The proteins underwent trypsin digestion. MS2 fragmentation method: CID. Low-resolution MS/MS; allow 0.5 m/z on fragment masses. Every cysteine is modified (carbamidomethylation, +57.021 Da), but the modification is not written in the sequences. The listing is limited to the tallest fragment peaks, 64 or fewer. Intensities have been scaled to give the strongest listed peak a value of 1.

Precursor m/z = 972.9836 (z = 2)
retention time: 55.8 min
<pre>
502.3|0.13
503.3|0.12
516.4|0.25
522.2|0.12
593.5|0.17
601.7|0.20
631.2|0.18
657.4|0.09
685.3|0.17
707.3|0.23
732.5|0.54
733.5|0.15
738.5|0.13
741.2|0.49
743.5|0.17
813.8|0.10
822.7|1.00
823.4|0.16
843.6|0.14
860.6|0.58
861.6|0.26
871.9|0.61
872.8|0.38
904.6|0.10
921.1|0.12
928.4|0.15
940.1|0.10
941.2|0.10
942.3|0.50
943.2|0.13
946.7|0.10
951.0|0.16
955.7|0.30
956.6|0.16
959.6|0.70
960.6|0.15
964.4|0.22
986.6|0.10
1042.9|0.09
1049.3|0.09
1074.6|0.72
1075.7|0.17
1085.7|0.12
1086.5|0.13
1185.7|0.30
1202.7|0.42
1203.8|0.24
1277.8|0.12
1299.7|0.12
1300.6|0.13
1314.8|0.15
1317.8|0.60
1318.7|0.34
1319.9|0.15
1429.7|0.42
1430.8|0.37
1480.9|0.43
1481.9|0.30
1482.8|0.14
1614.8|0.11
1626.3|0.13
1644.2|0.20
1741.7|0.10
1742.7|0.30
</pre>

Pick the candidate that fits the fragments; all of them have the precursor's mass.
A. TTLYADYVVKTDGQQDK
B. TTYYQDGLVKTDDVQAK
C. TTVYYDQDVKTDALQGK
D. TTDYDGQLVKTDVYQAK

C
Matches among the b and y ions: 3 for A, 6 for B, 22 for C and 3 for D.

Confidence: firm
Fragment annotation:
516.4 → y5
732.5 → y7
733.5 → y7 isotope
741.2 → y13++
743.5 → b6
822.7 → y14++
843.6 → y8-NH3 or a7
860.6 → y8
861.6 → y8 isotope
871.9 → y15++ or b15++
959.6 → y9
960.6 → y9 isotope
964.4 → prec-H2O++
986.6 → b8
1074.6 → y10
1075.7 → y10 isotope
1085.7 → b9
1185.7 → y11-NH3 or a10
1202.7 → y11
1203.8 → y11 isotope
1314.8 → b11
1317.8 → y12
1318.7 → y12 isotope
1429.7 → b12
1430.8 → b12 isotope
1480.9 → y13
1481.9 → y13 isotope